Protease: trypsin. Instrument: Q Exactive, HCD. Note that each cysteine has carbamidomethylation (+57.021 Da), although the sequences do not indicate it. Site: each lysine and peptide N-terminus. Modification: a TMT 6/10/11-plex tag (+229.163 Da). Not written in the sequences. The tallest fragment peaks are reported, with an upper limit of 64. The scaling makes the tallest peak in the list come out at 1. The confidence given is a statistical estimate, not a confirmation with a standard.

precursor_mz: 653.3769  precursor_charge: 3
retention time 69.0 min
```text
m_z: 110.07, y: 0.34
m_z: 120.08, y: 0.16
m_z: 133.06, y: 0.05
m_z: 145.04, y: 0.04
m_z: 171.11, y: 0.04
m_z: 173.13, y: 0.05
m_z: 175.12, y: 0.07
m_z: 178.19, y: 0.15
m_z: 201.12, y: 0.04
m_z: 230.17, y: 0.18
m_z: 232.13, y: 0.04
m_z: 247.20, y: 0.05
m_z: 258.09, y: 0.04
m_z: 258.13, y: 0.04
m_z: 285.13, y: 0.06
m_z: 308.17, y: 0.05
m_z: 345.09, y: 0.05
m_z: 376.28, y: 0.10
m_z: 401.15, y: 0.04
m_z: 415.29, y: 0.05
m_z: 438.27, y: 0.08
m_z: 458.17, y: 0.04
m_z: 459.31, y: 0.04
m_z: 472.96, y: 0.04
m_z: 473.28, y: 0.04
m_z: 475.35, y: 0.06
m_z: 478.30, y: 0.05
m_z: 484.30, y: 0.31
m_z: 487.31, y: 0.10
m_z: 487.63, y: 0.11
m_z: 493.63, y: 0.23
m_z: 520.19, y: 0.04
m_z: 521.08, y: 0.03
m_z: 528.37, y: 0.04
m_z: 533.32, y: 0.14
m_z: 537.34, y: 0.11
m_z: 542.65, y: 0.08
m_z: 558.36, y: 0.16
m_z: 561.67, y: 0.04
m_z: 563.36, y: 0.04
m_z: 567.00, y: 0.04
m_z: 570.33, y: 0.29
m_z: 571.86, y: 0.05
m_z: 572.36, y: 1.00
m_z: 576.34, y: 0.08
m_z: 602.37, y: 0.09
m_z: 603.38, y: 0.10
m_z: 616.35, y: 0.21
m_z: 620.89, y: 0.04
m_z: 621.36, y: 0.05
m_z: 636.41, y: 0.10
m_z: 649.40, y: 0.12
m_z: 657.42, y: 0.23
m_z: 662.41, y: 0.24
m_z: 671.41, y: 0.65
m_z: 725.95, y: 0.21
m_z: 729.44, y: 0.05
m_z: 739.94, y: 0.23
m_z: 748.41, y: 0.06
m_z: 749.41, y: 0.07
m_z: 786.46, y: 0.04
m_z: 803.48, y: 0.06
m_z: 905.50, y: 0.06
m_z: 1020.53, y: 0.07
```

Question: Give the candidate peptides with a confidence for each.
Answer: TGVELGKPTHFTVN
How sure: confident, 99%
Close rivals: none

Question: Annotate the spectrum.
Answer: y1 (133.06) | y2 (232.13) | b3 (487.31) | b4 (616.35) | b5 (729.44) | b6 (786.46) | b7^2+ (572.36) | b8^2+ (620.89) | b9^2+ (671.41) | b10^2+ (739.94) | b7-H2O^2+ (563.36) | b9-H2O^2+ (662.41) | a3 (459.31) | internal-LG (171.11) | internal-TV-CO (173.13) | internal-TV (201.12) | internal-HF (285.13) | internal-GK (415.29) | internal-LGK (528.37) | internal-ELGK (657.42) | imm(H) (110.07) | imm(F) (120.08) | whole tag (230.17)

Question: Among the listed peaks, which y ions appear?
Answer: y1 and y2.

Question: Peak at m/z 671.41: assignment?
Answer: m/z 671.41 is b9^2+: the first 9 residues (TGVELGKPT), charge 2+.

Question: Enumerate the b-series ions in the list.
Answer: b3, b4, b5, b6, b7, b8, b9 and b10.